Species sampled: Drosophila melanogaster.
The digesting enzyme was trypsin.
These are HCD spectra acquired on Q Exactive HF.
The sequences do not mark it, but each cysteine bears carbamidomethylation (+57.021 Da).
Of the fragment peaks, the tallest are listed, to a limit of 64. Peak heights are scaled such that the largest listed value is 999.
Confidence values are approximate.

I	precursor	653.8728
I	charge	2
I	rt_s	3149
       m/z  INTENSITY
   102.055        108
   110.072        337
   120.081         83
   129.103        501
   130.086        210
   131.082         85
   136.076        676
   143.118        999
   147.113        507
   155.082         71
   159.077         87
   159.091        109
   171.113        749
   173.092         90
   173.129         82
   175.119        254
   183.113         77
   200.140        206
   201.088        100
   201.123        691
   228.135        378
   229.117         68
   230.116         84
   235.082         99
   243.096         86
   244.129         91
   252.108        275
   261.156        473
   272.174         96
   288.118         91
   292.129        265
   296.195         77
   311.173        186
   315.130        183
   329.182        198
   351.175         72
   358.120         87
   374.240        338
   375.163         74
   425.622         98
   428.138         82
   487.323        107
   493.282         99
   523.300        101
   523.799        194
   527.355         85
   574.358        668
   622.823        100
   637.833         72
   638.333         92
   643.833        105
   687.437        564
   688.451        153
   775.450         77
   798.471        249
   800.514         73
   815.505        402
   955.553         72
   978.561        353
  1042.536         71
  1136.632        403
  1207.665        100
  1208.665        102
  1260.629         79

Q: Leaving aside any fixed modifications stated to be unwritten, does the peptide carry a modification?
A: None.

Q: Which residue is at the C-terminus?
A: Lysine (K)

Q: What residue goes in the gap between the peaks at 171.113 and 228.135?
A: That is a gap of 57.022, so it matches glycine (G) (residue mass 57.021).

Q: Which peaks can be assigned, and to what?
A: 143.12 is a2, 171.11 is b2, 201.12 is internal-IS, 136.08 is imm Y, 574.36 is y5, 687.44 is y6, 147.11 is y1, 129.10 is y1-H2O, 261.16 is y2, 1136.63 is y10, 815.51 is y7, 228.14 is b3, 978.56 is y8, 374.24 is y3, 292.13 is internal-YQ, 798.47 is y7-NH3, 130.09 is y1-NH3, 200.14 is a3, 329.18 is b4, 311.17 is b4-H2O, 487.32 is y4, 1208.67 is y11+i, 1207.67 is y11, 244.13 is y2-NH3, 159.08 is internal-GT, 131.08 is internal-GT-CO, 173.13 is internal-IS-CO, 183.11 is internal-IS-H2O

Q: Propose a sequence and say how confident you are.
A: VAGTYQISLLNK (0.99)

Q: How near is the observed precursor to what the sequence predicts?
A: The calculated m/z is 653.8719, so the error is +1.4 ppm.

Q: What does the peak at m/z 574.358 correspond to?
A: Peak at m/z 574.358, assigned y5: the last 5 residues (SLLNK), charge 1+.

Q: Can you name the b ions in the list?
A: b2, b3 and b4.